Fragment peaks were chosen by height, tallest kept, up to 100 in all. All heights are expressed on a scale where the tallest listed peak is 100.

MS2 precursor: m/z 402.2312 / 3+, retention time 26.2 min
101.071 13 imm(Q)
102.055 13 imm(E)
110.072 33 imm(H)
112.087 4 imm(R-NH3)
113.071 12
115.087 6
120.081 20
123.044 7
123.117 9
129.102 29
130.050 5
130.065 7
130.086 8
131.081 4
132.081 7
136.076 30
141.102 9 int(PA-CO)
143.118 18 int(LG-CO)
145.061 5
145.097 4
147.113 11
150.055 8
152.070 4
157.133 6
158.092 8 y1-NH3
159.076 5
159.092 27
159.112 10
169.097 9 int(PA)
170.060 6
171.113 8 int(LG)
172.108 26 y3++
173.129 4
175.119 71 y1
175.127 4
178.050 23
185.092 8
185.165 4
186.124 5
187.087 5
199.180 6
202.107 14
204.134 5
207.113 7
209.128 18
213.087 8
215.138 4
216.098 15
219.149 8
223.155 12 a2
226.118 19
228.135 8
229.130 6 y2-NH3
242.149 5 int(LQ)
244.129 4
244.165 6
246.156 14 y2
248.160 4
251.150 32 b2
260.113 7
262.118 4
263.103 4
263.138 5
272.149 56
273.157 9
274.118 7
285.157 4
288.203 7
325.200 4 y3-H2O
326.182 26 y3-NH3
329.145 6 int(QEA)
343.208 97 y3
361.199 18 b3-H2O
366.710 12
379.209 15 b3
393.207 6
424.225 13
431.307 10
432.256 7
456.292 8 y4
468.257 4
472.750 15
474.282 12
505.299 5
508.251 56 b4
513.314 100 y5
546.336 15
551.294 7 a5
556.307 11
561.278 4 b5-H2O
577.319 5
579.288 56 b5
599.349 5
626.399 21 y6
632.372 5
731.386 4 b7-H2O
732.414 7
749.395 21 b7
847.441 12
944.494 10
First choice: HLQEALGLPAR (99%)
Chemical formula: C53H89N17O15
Calculated mass: 1203.6724 Da
Mass error: -0.5 ppm
Explained intensity: 52%
Neutral mass: 1203.672 Da
Residues whose order the peaks leave open: H1-L2

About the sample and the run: Digestion of the proteins employed trypsin. Instrument used: Q Exactive HF-X.